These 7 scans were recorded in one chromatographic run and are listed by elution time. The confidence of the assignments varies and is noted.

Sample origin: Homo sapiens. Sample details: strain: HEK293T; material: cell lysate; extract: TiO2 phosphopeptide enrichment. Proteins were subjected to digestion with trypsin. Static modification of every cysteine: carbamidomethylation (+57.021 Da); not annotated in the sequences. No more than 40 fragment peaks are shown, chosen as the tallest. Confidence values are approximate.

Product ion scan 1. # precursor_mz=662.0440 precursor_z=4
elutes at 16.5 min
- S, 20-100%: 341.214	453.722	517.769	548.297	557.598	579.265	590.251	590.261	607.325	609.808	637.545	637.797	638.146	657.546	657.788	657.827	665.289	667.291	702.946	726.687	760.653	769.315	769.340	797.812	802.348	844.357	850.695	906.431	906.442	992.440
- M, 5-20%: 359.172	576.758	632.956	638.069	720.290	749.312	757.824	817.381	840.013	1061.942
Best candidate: PSGEGSFSKPGDGGS(ph)PSKPSDHEPPK, 75%; alternatively PS(ph)GEGSFSKPGDGGSPSKPSDHEPPK, 5%
The doubt is over which residue is modified.
Ions assigned (best match): 341.214 y(3), 607.325 y(5), 906.431 y(8), 453.722 y(8)^2, 517.769 y(9)^2, 609.808 y(11)^2, 590.251 y(17)^3, 632.956 y(18)^3, 992.440 y(19)^2, 749.312 b(8), 665.289 b(15)-H3PO4^2, 797.812 b(17)-NH3^2, 637.545 parent-H3PO4^4, 657.546 parent-H2O^4, 657.788 parent-NH3^4

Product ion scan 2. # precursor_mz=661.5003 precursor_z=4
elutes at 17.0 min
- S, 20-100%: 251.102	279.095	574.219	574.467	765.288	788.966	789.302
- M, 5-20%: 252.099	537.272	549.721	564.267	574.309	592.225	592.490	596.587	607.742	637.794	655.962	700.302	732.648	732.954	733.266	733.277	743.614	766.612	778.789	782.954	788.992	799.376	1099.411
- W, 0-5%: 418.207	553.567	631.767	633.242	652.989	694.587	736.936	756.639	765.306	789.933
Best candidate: unassigned

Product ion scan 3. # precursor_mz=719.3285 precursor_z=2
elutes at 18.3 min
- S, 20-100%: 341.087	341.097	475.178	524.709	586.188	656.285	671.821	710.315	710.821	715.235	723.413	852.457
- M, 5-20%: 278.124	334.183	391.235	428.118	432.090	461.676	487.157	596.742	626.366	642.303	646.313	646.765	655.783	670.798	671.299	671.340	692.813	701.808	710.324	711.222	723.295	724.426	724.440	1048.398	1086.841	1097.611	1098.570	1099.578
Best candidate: PY(ph)SSAEPHVSGVK, 99%
Chemical formula: C60H93N16O23P | Monoisotopic mass: 1436.6337 Da | Share of listed intensity explained: 55% | Organism: Homo sapiens | Order taken from the database: S4-A5, S10-G11, V12-K13
Ions assigned: 626.366 y(6), 723.413 y(7), 852.457 y(8), 670.798 y(12)^2, 341.087 b(2), 428.118 b(3), 586.188 b(5), 715.235 b(6), 475.178 b(8)^2, 1048.398 b(9), 524.709 b(9)^2, 596.742 b(11)^2, 710.315 parent-H2O^2, 710.821 parent-NH3^2, 671.299 y(12)^2+i

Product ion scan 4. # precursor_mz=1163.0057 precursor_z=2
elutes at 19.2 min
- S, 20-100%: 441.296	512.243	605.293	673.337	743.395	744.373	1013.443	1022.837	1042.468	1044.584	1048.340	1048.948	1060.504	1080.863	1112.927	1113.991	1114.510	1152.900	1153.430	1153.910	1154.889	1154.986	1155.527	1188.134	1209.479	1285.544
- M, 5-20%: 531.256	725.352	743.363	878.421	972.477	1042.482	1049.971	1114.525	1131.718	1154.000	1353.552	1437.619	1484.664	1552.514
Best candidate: SAAAASAAAASAASGS(ph)PGPGEGSAGGEK, 60%
Ions assigned: 605.293 y(7), 1042.482 y(12), 1209.479 y(13), 1353.552 y(15), 743.363 b(10), 972.477 b(13), 1437.619 b(18), 1484.664 y(18)-H3PO4, 512.243 b(7)-H2O, 725.352 b(10)-H2O, 1154.000 parent-H2O^2

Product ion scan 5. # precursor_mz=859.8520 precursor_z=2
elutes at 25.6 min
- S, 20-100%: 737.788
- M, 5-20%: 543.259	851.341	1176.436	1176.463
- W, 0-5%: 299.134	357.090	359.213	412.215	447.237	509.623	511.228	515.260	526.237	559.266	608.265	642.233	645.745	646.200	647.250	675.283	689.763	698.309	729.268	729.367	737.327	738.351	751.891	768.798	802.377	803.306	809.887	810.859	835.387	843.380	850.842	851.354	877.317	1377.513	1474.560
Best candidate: LMPSNPDSGMY(ph)SPSR, 50%; alternatively LMPSNPDSGMYS(ph)PSR, 30%; alternatively LMPSNPDSGMYSPS(ph)R, 10%
The doubt is over which residue is modified.
Organism: Homo sapiens
Ions assigned (best match): 877.317 y(7), 1176.436 y(10), 645.745 y(11)^2, 1377.513 y(12), 1474.560 y(13), 737.788 y(13)^2, 803.306 y(14)^2, 543.259 b(5), 729.268 y(13)-NH3^2, 526.237 b(5)-NH3, 737.327 b(7)-H2O, 515.260 a(5), 810.859 parent-H3PO4^2, 850.842 parent-H2O^2, 851.341 parent-NH3^2, 299.134 internal PSN

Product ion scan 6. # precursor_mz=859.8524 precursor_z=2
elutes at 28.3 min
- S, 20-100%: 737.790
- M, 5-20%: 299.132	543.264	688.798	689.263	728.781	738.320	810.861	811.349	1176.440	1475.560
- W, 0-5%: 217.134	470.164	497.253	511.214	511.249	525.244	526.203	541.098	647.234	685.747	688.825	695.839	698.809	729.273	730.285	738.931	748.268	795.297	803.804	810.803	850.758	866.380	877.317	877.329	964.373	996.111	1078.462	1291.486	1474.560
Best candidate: LMPSNPDSGMYS(ph)PSR, 55%; alternatively LMPSNPDSGMYSPS(ph)R, 30%
The doubt is over which residue is modified.
Organism: Homo sapiens
Ions assigned (best match): 526.203 y(4), 689.263 y(5), 877.329 y(7), 964.373 y(8), 1176.440 y(10), 1474.560 y(13), 737.790 y(13)^2, 543.264 b(5), 866.380 y(8)-H3PO4, 1078.462 y(10)-H3PO4, 688.798 y(13)-H3PO4^2, 728.781 y(13)-H2O^2, 729.273 y(13)-NH3^2, 525.244 b(5)-H2O, 738.320 b(7)-NH3, 217.134 a(2), 810.861 parent-H3PO4^2, 511.214 internal PSNPD

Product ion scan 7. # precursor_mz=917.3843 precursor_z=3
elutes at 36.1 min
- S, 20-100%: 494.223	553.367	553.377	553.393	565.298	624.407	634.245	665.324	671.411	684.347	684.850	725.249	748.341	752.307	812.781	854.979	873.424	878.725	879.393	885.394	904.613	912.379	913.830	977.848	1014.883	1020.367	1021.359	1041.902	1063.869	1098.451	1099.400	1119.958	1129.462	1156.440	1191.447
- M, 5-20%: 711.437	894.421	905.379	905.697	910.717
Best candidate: LAALALASSENSSS(ph)TPEECEEMSEK, 25%; alternatively LAALALASSENSS(ph)STPEECEEMSEK, 25%; alternatively LAALALASSENSSST(ph)PEECEEMSEK, 20%; alternatively LAALALASSENS(ph)SSTPEECEEMSEK, 15%
The doubt is over which residue is modified.
Organism: Homo sapiens
Ions assigned (best match): 494.223 y(4), 752.307 y(6), 634.245 y(10)^2, 1020.367 y(17)^2, 1063.869 y(18)^2, 1099.400 y(19)^2, 1191.447 y(21)^2, 553.367 b(6), 624.407 b(7), 711.437 b(8), 1014.883 y(18)-H3PO4^2